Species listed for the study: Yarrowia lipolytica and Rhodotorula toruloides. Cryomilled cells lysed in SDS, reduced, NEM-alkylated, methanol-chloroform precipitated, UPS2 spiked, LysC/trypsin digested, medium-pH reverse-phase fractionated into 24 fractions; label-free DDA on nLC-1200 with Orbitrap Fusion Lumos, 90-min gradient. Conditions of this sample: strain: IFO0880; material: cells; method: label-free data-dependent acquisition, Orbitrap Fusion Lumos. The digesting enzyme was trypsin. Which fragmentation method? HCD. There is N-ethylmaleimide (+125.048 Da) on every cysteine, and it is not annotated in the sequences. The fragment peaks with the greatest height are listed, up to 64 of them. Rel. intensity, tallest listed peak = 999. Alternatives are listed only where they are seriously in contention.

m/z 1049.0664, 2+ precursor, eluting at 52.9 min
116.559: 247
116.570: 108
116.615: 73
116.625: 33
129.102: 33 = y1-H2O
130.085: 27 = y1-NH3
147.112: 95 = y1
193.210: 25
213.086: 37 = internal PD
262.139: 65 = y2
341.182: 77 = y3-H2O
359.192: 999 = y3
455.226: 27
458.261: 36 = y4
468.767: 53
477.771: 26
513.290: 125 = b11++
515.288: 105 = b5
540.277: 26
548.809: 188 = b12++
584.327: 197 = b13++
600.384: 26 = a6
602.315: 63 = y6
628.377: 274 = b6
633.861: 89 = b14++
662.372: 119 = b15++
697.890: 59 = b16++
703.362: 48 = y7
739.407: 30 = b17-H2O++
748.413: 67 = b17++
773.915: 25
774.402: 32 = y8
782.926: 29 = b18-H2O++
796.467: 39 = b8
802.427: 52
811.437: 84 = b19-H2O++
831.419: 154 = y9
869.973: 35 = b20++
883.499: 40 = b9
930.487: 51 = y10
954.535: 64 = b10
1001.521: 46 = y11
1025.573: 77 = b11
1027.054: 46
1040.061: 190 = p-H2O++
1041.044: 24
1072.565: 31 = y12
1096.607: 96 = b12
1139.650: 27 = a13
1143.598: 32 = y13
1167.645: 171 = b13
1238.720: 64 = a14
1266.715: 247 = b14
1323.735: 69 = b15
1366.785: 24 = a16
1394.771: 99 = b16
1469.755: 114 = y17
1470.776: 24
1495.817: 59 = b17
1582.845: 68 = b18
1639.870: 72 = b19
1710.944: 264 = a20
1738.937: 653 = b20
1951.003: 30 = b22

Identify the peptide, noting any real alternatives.
RASTVLPASAAAAVGATSGVPDK - confident

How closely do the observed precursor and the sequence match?
Calculated m/z 1049.0686 implies an error of -2.1 ppm.

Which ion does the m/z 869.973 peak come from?
The ion b20++ gives the peak at m/z 869.973; it corresponds to the first 20 residues (RASTVLPASAAAAVGATSGV), charge 2+.